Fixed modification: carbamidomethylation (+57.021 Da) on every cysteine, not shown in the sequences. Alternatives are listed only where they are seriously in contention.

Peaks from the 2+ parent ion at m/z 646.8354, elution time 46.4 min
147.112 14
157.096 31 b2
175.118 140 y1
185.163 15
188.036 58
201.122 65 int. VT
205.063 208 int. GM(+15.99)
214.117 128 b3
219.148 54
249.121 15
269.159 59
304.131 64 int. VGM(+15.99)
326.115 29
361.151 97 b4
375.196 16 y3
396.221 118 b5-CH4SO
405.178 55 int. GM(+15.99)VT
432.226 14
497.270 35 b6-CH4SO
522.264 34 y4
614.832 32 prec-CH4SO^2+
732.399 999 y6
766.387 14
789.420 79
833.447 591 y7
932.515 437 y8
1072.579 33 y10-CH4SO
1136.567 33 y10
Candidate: GVGM(+15.99)VTPLFAER, probability 99%
Mods: oxidation on M4; Chemical formula: C57H93N15O17S; Precursor mass error: -2.5 ppm; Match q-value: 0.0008; Neutral mass: 1291.656 Da

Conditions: Protease for the digest: trypsin. These spectra were measured on Q Exactive HF.